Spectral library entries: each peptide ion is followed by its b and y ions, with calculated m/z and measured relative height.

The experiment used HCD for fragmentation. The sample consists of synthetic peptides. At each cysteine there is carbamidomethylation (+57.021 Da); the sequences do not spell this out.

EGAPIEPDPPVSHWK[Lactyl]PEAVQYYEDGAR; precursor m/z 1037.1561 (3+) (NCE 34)
175.1190 21 y1
187.0713 12 b2
303.1775 50 y3
355.1612 7 b4
418.2045 9 y4
597.2878 7 b6
710.3104 7 y6
873.3737 9 y7
1100.5007 9 y9
1151.0504 100 y19^2
1171.5378 9 y10
1397.6332 75 y12
1490.7092 13 y26^2
1597.7493 19 y13
1783.8286 13 y14

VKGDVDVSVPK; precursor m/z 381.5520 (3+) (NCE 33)
147.1128 27 y1
200.6132 3 b4^2
228.1707 5 b2
244.1656 100 y2
265.1708 1 y5^2
285.1921 1 b3
307.6609 1 b6^2
343.2340 6 y3
372.2185 3 y7^2
400.2191 16 b4
430.2660 19 y4
499.2875 4 b5
529.3344 4 y5
614.3144 18 b6
644.3614 2 y6
713.3828 1 b7
800.4149 1 b8

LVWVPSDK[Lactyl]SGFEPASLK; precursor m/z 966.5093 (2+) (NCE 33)
147.1128 5 y1
213.1598 40 b2
260.1969 6 y2
347.2289 11 y3
399.2391 79 b3
418.2660 2 y4
498.3075 16 b4
515.3188 72 y5
644.3614 12 y6
709.3535 4 b12^2
717.8592 24 y13^2
767.3934 4 y14^2
791.4298 5 y7
848.4512 20 y8
935.4833 22 y9
1135.5994 18 y10
1250.6263 8 y11
1337.6583 13 y12
1417.6998 7 b12
1434.7111 100 y13
1533.7795 5 y14

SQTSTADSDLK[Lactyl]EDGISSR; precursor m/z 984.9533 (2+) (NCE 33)
175.1190 68 y1
216.0979 100 b2
317.1456 41 b3
349.1830 64 y3
519.2885 92 y5
634.3155 34 y6
763.3581 49 y7
854.3814 23 b16^2
963.4742 52 y8
1076.5582 43 y9
1206.5485 37 b11
1278.6172 52 y11
1393.6442 51 y12
1464.6813 34 y13

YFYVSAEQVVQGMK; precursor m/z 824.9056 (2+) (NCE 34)
147.1128 8 y1
278.1533 2 y2
311.1390 100 b2
335.1747 17 y3
463.2333 23 y4
474.2024 25 b3
495.2579 1 y9^2
562.3018 28 y5
573.2708 2 b4
660.3028 2 b5
661.3702 13 y6
731.3399 1 b6
789.4287 11 y7
918.4713 18 y8
988.4411 1 b8
989.5084 21 y9
1076.5405 77 y10
1087.5095 1 b9
1175.6089 30 y11
1338.6722 22 y12
1485.7406 1 y13

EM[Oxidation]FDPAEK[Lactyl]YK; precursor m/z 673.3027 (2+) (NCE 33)
147.1128 61 y1
277.0853 10 b2
310.1761 11 y2
404.2160 12 y6^2
510.2922 14 y3
639.3348 10 y4
807.4247 100 y6
922.4517 18 y7

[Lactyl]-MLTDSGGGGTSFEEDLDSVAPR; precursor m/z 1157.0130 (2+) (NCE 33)
175.1190 38 y1
272.1717 94 y2
343.2088 100 y3
442.2773 11 y4
529.3093 37 y5
644.3362 14 y6
757.4203 28 y7
872.4472 17 y8
1001.4898 35 y9
1130.5323 32 y10
1277.6008 30 y11
1364.6328 49 y12
1465.6805 16 y13
1693.7664 18 y17
1780.7985 16 y18

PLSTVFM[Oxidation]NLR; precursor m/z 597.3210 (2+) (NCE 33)
175.1190 47 y1
211.1441 56 b2
288.2030 24 y2
298.1761 23 b3
399.2238 8 b4
402.2459 7 y3
492.2526 6 y8^2
549.2814 15 y4
645.3607 7 b6
696.3497 39 y5
795.4182 20 y6
896.4658 25 y7
983.4979 100 y8
1096.5819 27 y9

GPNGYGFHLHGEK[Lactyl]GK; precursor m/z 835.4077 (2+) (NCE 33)
147.1128 21 y1
155.0815 26 b2
204.1343 39 y2
404.2504 58 y3
489.2618 9 y8^2
533.2930 12 y4
590.3144 86 y5
591.3067 37 y10^2
701.3491 56 y12^2
727.3734 100 y6
840.4574 34 y7
977.5163 32 y8
1124.5847 14 y9
1181.6062 34 y10
1401.6909 10 y12

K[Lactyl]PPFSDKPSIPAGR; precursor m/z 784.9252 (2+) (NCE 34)
175.1190 35 y1
298.1761 28 b2
395.2289 11 b3
400.2303 31 y4
636.3408 32 y12^2
684.8671 100 y13^2
697.3992 47 y7
825.4941 35 y8
872.4512 9 b7
1027.5531 16 y10
1271.6743 88 y12

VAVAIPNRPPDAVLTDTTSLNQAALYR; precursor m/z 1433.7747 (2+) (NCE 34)
175.1190 43 y1
270.1812 23 b3
341.2183 33 b4
454.3024 10 b5
821.4992 24 b8
1130.6317 100 b11
1237.6536 56 y11
1352.6804 11 y12
1629.8959 43 b16
1736.9177 53 y16

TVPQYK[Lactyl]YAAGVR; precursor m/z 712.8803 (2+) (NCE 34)
175.1190 18 y1
201.1234 8 b2
274.1874 1 y2
298.1761 1 b3
331.2088 7 y3
402.2459 9 y4
418.7349 2 y7^2
426.2347 1 b4
473.2831 16 y5
500.2665 2 y8^2
564.2958 3 y9^2
589.2980 7 b5
612.8222 61 y10^2
636.3464 37 y6
662.3564 1 y11^2
836.4625 34 y7
999.5258 100 y8
1127.5844 23 y9
1224.6372 56 y10

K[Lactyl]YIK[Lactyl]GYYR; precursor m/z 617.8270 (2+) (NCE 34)
175.1190 16 y1
338.1823 6 y2
364.1867 30 b2
379.6952 2 y5^2
436.2372 3 y6^2
477.2708 17 b3
501.2456 4 y3
517.7689 1 y7^2
558.2671 52 y4
677.3868 1 b4
758.3832 71 y5
871.4672 100 y6
1034.5305 46 y7

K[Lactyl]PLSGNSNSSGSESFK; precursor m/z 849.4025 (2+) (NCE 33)
147.1128 44 y1
294.1812 15 y2
298.1761 57 b2
381.2133 34 y3
411.2602 100 b3
572.2493 14 y11^2
597.2878 19 y5
749.3444 28 y15^2
828.3734 28 y8
942.4163 27 y9
1029.4484 20 y10
1200.5127 37 y12
1287.5448 73 y13
1400.6288 51 y14